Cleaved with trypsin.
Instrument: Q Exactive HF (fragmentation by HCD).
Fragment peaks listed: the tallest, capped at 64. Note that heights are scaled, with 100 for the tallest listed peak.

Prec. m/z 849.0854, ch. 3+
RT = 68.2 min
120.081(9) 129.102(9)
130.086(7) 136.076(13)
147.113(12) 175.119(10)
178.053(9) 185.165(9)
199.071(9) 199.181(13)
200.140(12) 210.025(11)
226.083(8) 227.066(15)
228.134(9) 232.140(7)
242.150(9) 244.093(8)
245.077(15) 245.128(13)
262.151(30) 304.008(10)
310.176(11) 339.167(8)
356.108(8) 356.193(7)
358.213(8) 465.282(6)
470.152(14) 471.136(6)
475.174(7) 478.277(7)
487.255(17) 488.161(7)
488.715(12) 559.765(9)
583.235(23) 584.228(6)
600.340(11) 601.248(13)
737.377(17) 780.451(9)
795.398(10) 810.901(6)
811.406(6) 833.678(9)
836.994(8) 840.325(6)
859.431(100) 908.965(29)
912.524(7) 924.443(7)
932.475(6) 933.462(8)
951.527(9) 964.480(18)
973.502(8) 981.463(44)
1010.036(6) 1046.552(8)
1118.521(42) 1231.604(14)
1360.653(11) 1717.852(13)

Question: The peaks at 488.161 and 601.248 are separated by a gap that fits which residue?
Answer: The gap amounts to 113.087; the matching residue is leucine or isoleucine (L/I) at residue mass 113.084.

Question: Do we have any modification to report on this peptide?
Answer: No modifications to list.

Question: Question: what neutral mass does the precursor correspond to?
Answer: Neutral mass: 2544.234 Da; formula: (m/z − 1.00728) × 3.

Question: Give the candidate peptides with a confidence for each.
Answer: EDENLQVPFLELHGESTEFVGR
Probability correct: 90%

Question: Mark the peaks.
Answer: 120.08: imm. F, 175.12: y1, 200.14: internal NL-28, 226.08: internal EN-18, 227.07: b2-18, 228.13: internal NL, 232.14: y2, 242.15: internal LQ, 244.09: internal EN, 245.08: b2, 245.13: internal PF, 356.11: b3-18, 356.19: internal NLQ, 358.21: internal PFL, 470.15: b4-18, 471.14: b4-17, 478.28: y4, 487.26: internal PFLE, 488.16: b4, 559.77: y10^2, 583.24: b5-18, 600.34: internal PFLEL, 601.25: b5, 737.38: y13^2, 795.40: y7, 810.90: y14^2, 811.41: y14^2 iso1, 859.43: y15^2, 908.97: y16^2, 924.44: y8, 964.48: y17-17^2, 981.46: y9, 1118.52: y10, 1231.60: y11, 1360.65: y12, 1717.85: y15

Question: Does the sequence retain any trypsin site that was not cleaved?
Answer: The peptide contains none.

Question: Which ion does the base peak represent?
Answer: m/z 859.431 is labelled y15^2, which refers to the last 15 residues (PFLELHGESTEFVGR), charge 2+.

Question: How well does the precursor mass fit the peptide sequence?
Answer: Calculation gives m/z 849.0784, hence an error of +8.3 ppm.

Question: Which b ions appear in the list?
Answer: b2, b4 and b5.